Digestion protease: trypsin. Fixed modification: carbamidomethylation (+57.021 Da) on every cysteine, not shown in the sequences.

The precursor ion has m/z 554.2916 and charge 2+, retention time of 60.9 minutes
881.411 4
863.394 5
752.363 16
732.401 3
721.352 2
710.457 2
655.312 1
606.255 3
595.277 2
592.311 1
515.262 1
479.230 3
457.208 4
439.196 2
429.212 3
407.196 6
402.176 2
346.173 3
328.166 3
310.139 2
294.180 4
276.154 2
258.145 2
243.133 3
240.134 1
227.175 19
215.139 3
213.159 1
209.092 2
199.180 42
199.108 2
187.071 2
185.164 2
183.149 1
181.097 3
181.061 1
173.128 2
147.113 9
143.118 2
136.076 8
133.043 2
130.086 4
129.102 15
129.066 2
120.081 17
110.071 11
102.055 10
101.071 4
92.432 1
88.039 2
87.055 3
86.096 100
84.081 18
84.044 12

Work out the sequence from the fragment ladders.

The precursor has m/z 554.2916 and charge 2+, which gives a neutral mass of 1106.569 Da.

We read the y series from the C-terminus, starting from water plus a proton (19.018):
y1 147.113: +128.095 = K
y2 276.154: +129.041 = E
y3 407.196: +131.042 = M
y5 655.312: +248.116 = maybe F + T; order not shown
y6 752.363: +97.051 = P
y7 881.411: +129.048 = E
How far from the last y ion to MH+? 226.16 = a gap consistent with L/I + L/I

That gives [gap 226.16]EP[gap 248.116]MEK; these steps do not settle the rest.

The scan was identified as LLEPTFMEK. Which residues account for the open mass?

Gap 226.16 -> LL (226.168)
Gap 248.116 -> TF (248.116)
Peptide mass: 1106.568 Da (calculated).

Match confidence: 0.99
Peak annotations:
immonium E-H2O 84.044
immonium K-NH3 84.081
immonium L/I 86.096
immonium E 102.055
immonium F 120.081
y_1-H2O 129.102
y_1-NH3 130.086
y_1 147.113
internal-PT-H2O 181.097
internal-PT 199.108
a_2 199.180
internal-LE-CO 215.139
b_2 227.175
internal-LE 243.133
y_2-H2O 258.145
y_2 276.154
internal-PTF-H2O 328.166
internal-PTF 346.173
y_3 407.196
internal-PTFME 606.255
y_5 655.312
y_6 752.363
y_7-H2O 863.394
y_7 881.411